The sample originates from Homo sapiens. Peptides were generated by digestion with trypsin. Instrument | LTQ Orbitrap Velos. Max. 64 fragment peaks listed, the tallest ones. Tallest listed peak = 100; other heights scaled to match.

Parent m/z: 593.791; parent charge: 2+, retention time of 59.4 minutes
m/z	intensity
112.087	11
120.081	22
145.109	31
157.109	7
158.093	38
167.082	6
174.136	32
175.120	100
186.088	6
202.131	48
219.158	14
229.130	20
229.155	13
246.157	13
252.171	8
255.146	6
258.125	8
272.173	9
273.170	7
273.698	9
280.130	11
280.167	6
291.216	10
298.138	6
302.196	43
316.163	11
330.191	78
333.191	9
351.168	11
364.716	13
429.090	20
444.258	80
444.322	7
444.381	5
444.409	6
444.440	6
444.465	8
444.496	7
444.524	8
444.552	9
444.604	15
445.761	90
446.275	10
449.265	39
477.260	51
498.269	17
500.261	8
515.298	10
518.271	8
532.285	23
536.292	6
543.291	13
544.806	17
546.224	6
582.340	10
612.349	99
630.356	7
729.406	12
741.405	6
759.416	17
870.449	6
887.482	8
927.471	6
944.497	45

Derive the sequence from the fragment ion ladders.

The precursor at m/z 593.791 with charge 2+ has a neutral mass of 1185.567 Da.

y ions, from the C-terminus, starting at water plus a proton (19.018):
y1 175.120: +156.102 = R
y2 246.157: +71.037 = A
y3 333.191: +87.034 = S
y4 446.275: +113.084 = L/I
Subtract the last y ion from the whole peptide (MH+): 740.30 = a gap that this step does not resolve

The b series goes from the N-terminus, and its starting value is a proton (1.007):
b1 202.131: +201.124 = G with the terminal +144.10
b2 330.191: +128.060 = Q
b3 477.260: +147.069 = F

Between the cleavages of b 477.260 and y 446.275, by the precursor mass: 264.05 = a gap that this step does not resolve

That gives [+144.1021]-GQF<264.05>LSAR; these steps do not settle the rest. I and L are not distinguished.

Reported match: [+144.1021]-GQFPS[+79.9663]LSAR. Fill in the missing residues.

264.05: PS[+79.9663], 264.051 by calculation
Its calculated mass is 1185.567 Da, and the precursor gives 1185.567.

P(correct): 0.99
Peak identities: imm. R-NH3 112.09 | imm. F 120.08 | cleaved tag 145.11 | y1-H2O 157.11 | y1-NH3 158.09 | a1 174.14 | y1 175.12 | b1 202.13 | y2-NH3 229.13 | y2 246.16 | y5-H2O 2+ 298.14 | a2 302.20 | y3-NH3 316.16 | b2 330.19 | y3 333.19 | y4 446.28 | a3 449.27 | b3 477.26 | y5-H3PO4 515.30 | parent-H3PO4 2+ 544.81 | y6-H3PO4 612.35 | y7-H3PO4 759.42 | y8-H3PO4 887.48